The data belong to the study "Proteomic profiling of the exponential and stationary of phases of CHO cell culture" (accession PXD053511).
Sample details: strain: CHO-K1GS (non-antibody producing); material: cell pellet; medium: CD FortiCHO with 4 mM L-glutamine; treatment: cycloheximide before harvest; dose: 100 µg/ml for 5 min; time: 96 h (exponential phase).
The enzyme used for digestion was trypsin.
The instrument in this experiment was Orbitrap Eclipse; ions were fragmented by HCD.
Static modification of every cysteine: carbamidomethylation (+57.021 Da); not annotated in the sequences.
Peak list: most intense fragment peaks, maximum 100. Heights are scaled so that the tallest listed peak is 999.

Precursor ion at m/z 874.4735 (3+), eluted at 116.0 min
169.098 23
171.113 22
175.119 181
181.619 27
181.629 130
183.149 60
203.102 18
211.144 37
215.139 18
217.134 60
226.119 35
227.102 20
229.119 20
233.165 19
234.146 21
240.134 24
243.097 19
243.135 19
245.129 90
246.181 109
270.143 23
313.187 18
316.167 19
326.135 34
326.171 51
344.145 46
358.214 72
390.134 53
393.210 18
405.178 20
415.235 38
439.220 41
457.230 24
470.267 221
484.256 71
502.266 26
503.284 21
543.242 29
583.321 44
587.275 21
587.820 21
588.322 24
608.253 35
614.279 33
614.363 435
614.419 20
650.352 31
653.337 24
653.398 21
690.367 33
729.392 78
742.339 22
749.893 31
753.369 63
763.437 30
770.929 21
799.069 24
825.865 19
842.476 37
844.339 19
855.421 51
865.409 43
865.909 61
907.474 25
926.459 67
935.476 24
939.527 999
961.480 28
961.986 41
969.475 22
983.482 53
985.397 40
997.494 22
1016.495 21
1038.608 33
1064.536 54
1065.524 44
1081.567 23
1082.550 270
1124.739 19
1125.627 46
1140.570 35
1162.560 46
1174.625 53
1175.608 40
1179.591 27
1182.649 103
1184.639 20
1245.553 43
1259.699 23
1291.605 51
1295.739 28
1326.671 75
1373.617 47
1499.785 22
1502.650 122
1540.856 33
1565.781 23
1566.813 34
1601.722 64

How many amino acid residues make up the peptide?
The peptide is 26 residues long.

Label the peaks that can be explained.
  175.119 y1 +R
  614.363 y5
  729.392 y6 +D
  842.476 y7 +L
  939.527 y8 +P
  470.267 y8++
  1125.627 y10 +SV
  1182.649 y11 +G
  1295.739 y12 +L
  543.242 b6
  614.279 b7 +A
  742.339 b8 +Q
  855.421 b9 +L
  926.459 b10 +A
  983.482 b11 +G
  1082.550 b12 +V
  1326.671 b14 +PF
  583.321 y11-NH3++
  1064.536 b12-H2O
  1065.524 b12-NH3
  171.113 int. LG
  183.149 int. PL-CO
  211.144 int. PL
  215.139 int. LT
  217.134 int. PF-CO
  226.119 int. PQ
  229.119 int. LD
  243.135 int. EL
  245.129 int. PF
  313.187 int. LAQ
  326.171 int. PLD
  358.214 int. PFL
  415.235 int. PFLG
  502.266 int. PFLGS

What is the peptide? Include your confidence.
GGGEELAQLAGVPFLGSVPLDPQLTR
Conf.: confident, 99%